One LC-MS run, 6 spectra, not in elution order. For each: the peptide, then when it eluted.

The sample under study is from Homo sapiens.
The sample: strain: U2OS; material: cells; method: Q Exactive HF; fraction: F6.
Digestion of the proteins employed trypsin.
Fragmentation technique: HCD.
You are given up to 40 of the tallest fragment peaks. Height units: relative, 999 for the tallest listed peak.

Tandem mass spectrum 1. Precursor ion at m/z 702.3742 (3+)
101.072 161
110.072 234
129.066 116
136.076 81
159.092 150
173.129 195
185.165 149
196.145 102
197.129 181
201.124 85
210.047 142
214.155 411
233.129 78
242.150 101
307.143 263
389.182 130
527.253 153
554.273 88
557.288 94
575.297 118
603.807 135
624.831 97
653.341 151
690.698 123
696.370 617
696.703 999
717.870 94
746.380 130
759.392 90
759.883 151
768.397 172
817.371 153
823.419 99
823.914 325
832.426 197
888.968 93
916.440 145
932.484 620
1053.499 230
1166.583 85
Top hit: QISLQQQLIHVMEHIC(cam)K
Confidence: high
Peaks accounted for: a1 = 101.072, H immonium = 110.072, int IS-CO = 173.129, int IS = 201.124, a2 = 214.155, b2 = 242.150, y2 = 307.143, y8^2 = 527.253, y4 = 557.288, precursor-H2O^3 = 696.370, precursor-NH3^3 = 696.703, y12-H2O^2 = 759.392, y12-NH3^2 = 759.883, y12^2 = 768.397, y6 = 817.371, y13-H2O^2 = 823.419, y13-NH3^2 = 823.914, y13^2 = 832.426, y14^2 = 888.968, y7 = 916.440, y15^2 = 932.484, y8 = 1053.499, y9 = 1166.583
Eluted at 53.7 min

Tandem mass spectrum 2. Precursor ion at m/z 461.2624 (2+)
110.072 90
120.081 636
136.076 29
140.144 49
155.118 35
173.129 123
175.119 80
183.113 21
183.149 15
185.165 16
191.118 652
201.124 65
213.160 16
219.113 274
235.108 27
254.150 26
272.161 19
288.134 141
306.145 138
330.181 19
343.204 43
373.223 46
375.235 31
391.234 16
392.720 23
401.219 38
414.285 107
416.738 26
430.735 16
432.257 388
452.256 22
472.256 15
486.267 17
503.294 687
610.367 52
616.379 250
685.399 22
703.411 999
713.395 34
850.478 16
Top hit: AFSLAGSLR
Confidence: high
Peaks accounted for: F immonium = 120.081, int SL-CO = 173.129, y1 = 175.119, int SL-H2O = 183.113, a2 = 191.118, int SL = 201.124, b2 = 219.113, int FS = 235.108, int SLA-H2O = 254.150, int SLA = 272.161, b3-H2O = 288.134, b3 = 306.145, y7-H2O^2 = 343.204, y3 = 375.235, b4-H2O = 401.219, y8-H2O^2 = 416.738, y4 = 432.257, precursor-H2O^2 = 452.256, b5-H2O = 472.256, y5-NH3 = 486.267, y5 = 503.294, y6 = 616.379, y7-H2O = 685.399, y7 = 703.411, y8 = 850.478
Eluted at 33.3 min

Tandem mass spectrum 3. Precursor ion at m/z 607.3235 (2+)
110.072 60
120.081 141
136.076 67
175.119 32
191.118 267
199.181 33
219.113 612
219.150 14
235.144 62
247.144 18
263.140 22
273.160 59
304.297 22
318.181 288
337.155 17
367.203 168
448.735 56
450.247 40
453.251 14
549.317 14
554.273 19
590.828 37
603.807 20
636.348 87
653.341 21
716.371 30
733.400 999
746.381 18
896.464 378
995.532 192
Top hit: AFVYPSVFQR
Confidence: high
Peaks accounted for: F immonium = 120.081, Y immonium = 136.076, y1 = 175.119, a2 = 191.118, b2 = 219.113, int FV-CO = 219.150, int VY-CO = 235.144, int FV = 247.144, int VY = 263.140, b3 = 318.181, y6^2 = 367.203, y7^2 = 448.735, y3 = 450.247, y4 = 549.317, y5 = 636.348, y6-NH3 = 716.371, y6 = 733.400, b7-H2O = 746.381, y7 = 896.464, y8 = 995.532
Eluted at 42.2 min

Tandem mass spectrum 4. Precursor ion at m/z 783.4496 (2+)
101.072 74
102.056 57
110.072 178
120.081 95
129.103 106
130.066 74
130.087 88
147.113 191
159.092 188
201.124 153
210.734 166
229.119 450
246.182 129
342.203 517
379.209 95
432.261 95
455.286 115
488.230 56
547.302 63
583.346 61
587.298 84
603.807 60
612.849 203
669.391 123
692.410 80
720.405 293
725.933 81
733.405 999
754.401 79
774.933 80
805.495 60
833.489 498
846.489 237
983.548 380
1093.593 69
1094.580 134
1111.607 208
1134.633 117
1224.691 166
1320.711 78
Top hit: DLIIQHIPGFWVK
Confidence: high
Peaks accounted for: Q immonium = 101.072, H immonium = 110.072, F immonium = 120.081, y1-H2O = 129.103, y1-NH3 = 130.087, y1 = 147.113, W immonium = 159.092, a2 = 201.124, b2 = 229.119, y2 = 246.182, b3 = 342.203, int IQH = 379.209, y3 = 432.261, b4 = 455.286, int PGFW = 488.230, b5 = 583.346, int PGFWV = 587.298, y10^2 = 612.849, y11^2 = 669.391, a6 = 692.410, b6 = 720.405, y12^2 = 725.933, y6 = 733.405, precursor-NH3^2 = 774.933, a7 = 805.495, b7 = 833.489, y7 = 846.489, y8 = 983.548, y9-NH3 = 1094.580, y9 = 1111.607, b10 = 1134.633, y10 = 1224.691, b11 = 1320.711
Eluted at 59.2 min

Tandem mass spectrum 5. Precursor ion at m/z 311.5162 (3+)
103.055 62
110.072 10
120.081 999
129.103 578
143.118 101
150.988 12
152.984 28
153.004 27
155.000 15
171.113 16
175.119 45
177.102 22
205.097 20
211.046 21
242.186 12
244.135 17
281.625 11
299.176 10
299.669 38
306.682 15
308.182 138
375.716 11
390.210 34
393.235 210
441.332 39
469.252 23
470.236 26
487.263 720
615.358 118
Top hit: FGIKPSQR
Confidence: high
Peaks accounted for: F immonium = 120.081, int GI-CO = 143.118, int GI = 171.113, y1 = 175.119, a2 = 177.102, b2 = 205.097, int IK = 242.186, y4^2 = 244.135, y5-H2O^2 = 299.176, y5-NH3^2 = 299.669, b6-H2O^2 = 306.682, y5^2 = 308.182, y3 = 390.210, y7^2 = 393.235, y4-H2O = 469.252, y4-NH3 = 470.236, y4 = 487.263, y5 = 615.358
Eluted at 10.8 min

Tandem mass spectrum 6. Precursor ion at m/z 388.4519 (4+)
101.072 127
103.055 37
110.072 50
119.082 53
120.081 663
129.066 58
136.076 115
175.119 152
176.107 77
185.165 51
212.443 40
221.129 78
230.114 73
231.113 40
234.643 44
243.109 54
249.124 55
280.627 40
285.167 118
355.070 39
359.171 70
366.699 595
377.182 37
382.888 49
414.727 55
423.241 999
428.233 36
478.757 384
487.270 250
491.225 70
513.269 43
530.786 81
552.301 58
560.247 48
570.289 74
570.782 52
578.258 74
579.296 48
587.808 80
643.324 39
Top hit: FTQNSQLYTHRR
Confidence: high
Peaks accounted for: Q immonium = 101.072, H immonium = 110.072, F immonium = 120.081, Y immonium = 136.076, y1 = 175.119, a2 = 221.129, int TQ = 230.114, b2-H2O = 231.113, y3^2 = 234.643, int QN = 243.109, b2 = 249.124, y4^2 = 285.167, b3-H2O = 359.171, y5^2 = 366.699, b3 = 377.182, y6-NH3^2 = 414.727, y6^2 = 423.241, y7-NH3^2 = 478.757, y7^2 = 487.270, b4 = 491.225, y8^2 = 530.786, y4-NH3 = 552.301, b5-H2O = 560.247, b5 = 578.258, y9-NH3^2 = 579.296, y9^2 = 587.808, y10-NH3^2 = 643.324
Eluted at 9.7 min